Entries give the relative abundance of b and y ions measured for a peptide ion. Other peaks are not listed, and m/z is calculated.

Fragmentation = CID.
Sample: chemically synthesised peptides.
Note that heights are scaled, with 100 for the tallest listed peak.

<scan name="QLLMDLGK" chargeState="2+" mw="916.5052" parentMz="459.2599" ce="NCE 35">
<x>147.113 204.134 216.626 242.150 282.147 317.218 338.689 355.234 395.231 432.245 486.274 563.286 601.301 676.370 714.385 771.407 789.454</x>
<relInt>2 19 1 10 1 35 79 4 1 100 1 61 6 36 1 1 1</relInt>
<ann>"y(1)" "y(2)" "y(4)(2+)" "b(2)" "y(5)(2+)" "y(3)" "y(6)(2+)" "b(3)" "y(7)(2+)" "y(4)" "b(4)" "y(5)" "b(5)" "y(6)" "b(6)" "b(7)" "y(7)"</ann>
</scan>

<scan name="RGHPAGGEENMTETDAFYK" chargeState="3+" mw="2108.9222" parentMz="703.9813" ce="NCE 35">
<x>214.130 229.126 260.143 288.654 310.176 317.164 322.158 351.189 372.682 381.686 437.203 446.207 448.242 457.245 487.727 503.228 519.279 528.282 553.247 568.749 576.300 610.269 619.273 633.322 643.309 674.790 683.794 734.318 739.311 744.356 762.364 767.822 791.831 796.333 827.350 831.851 873.399 891.407 900.884 948.907 974.447 977.418 1005.450 1105.487 1136.490 1219.530 1237.538 1348.573 1477.615 1534.637 1591.658 1662.695 1759.748</x>
<relInt>2 1 6 2 9 4 1 33 1 16 2 28 2 10 6 98 16 18 6 82 4 41 25 6 12 22 42 9 1 43 12 1 19 3 22 1 51 16 26 5 100 3 13 16 7 10 1 2 1 1 3 1 1</relInt>
<ann>"b(2)" "y(3)(2+)" "b(5)(2+)" "b(6)(2+)" "y(2)" "b(7)(2+)" "y(5)(2+)" "b(3)" "y(6)(2+)" "b(8)(2+)" "y(7)(2+)" "b(9)(2+)" "b(4)" "y(3)" "y(8)(2+)" "b(10)(2+)" "b(5)" "y(4)" "y(9)(2+)" "b(11)(2+)" "b(6)" "y(10)(2+)" "b(12)(2+)" "b(7)" "y(5)" "y(11)(2+)" "b(13)(2+)" "b(14)(2+)" "y(12)(2+)" "y(6)" "b(8)" "y(13)(2+)" "b(15)(2+)" "y(14)(2+)" "b(16)(2+)" "y(15)(2+)" "y(7)" "b(9)" "b(17)(2+)" "y(17)(2+)" "y(8)" "y(18)(2+)" "b(10)" "y(9)" "b(11)" "y(10)" "b(12)" "y(11)" "y(12)" "y(13)" "y(14)" "y(15)" "y(16)"</ann>
</scan>

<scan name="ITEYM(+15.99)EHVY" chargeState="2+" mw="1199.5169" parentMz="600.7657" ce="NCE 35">
<x>182.081 215.139 274.129 281.150 344.182 347.647 418.208 429.179 460.695 493.700 507.245 510.229 544.224 547.251 654.280 694.286 783.323 857.350 920.382 986.392 1019.450 1087.440</x>
<relInt>4 19 1 5 4 2 7 1 8 8 4 28 33 12 3 21 2 47 10 100 9 29</relInt>
<ann>"y(1)" "b(2)" "y(4)(2+)" "y(2)" "b(3)" "y(5)(2+)" "y(3)" "y(6)(2+)" "b(7)(2+)" "y(7)(2+)" "b(4)" "b(8)(2+)" "y(8)(2+)" "y(4)" "b(5)" "y(5)" "b(6)" "y(6)" "b(7)" "y(7)" "b(8)" "y(8)"</ann>
</scan>

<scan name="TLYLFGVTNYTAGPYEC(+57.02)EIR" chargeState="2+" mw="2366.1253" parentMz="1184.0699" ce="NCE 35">
<x>378.202 417.246 491.286 577.276 638.355 679.806 695.376 706.319 736.827 787.351 794.445 865.396 869.382 895.492 938.930 966.435 995.472 1009.535 1023.456 1077.004 1094.494 1133.546 1172.599 1195.541 1273.646 1344.683 1358.604 1401.705 1472.647 1498.758 1573.695 1661.821 1672.764 1729.785 1790.864 1876.853 1950.894 1989.938</x>
<relInt>1 1 1 7 4 1 1 9 1 1 10 1 3 5 2 33 10 6 100 5 44 1 15 45 16 24 19 9 17 1 40 3 6 15 4 4 1 1</relInt>
<ann>"b(3)" "y(3)" "b(4)" "y(4)" "b(5)" "y(11)(2+)" "b(6)" "y(5)" "y(12)(2+)" "y(13)(2+)" "b(7)" "y(15)(2+)" "y(6)" "b(8)" "y(16)(2+)" "y(7)" "y(17)(2+)" "b(9)" "y(8)" "y(18)(2+)" "y(9)" "y(19)(2+)" "b(10)" "y(10)" "b(11)" "b(12)" "y(11)" "b(13)" "y(12)" "b(14)" "y(13)" "b(15)" "y(14)" "y(15)" "b(16)" "y(16)" "b(17)" "y(17)"</ann>
</scan>

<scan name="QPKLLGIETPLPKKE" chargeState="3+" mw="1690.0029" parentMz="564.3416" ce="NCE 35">
<x>226.119 234.152 251.155 276.155 307.697 319.205 354.214 356.224 404.250 406.747 440.269 467.298 471.269 490.792 501.303 539.319 556.322 580.382 595.861 612.864 614.387 637.403 644.387 669.406 708.435 711.440 733.453 750.487 772.482 812.488 879.530 941.530 980.578 1077.630 1111.636 1190.714</x>
<relInt>9 1 3 11 1 2 7 62 6 100 3 5 18 46 48 11 13 8 3 8 9 3 8 11 7 98 75 5 42 18 3 3 17 1 1 1</relInt>
<ann>"b(2)" "b(4)(2+)" "y(4)(2+)" "y(2)" "y(5)(2+)" "b(6)(2+)" "b(3)" "y(6)(2+)" "y(3)" "y(7)(2+)" "b(8)(2+)" "b(4)" "y(8)(2+)" "b(9)(2+)" "y(4)" "b(10)(2+)" "y(10)(2+)" "b(5)" "b(11)(2+)" "y(11)(2+)" "y(5)" "b(6)" "b(12)(2+)" "y(12)(2+)" "b(13)(2+)" "y(6)" "y(13)(2+)" "b(7)" "b(14)(2+)" "y(7)" "b(8)" "y(8)" "b(9)" "b(10)" "y(10)" "b(11)"</ann>
</scan>

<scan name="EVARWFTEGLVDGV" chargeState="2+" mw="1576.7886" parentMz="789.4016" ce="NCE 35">
<x>229.118 290.135 300.155 389.203 456.257 502.287 510.251 538.762 559.309 595.304 642.336 644.838 675.346 688.351 702.351 724.880 730.862 789.399 789.404 890.452 936.467 1019.495 1076.516 1122.547 1189.600 1278.648 1288.668 1349.685 1403.695 1460.717</x>
<relInt>1 16 2 23 15 6 1 11 32 54 24 75 7 27 69 2 61 1 1 40 12 81 20 10 100 4 78 4 2 1</relInt>
<ann>"b(2)" "y(3)" "b(3)" "y(4)" "b(4)" "y(5)" "b(8)(2+)" "b(9)(2+)" "y(6)" "b(10)(2+)" "b(5)" "b(11)(2+)" "y(12)(2+)" "y(7)" "b(12)(2+)" "y(13)(2+)" "b(13)(2+)" "y(8)" "b(6)" "b(7)" "y(9)" "b(8)" "b(9)" "y(10)" "b(10)" "y(11)" "b(11)" "y(12)" "b(12)" "b(13)"</ann>
</scan>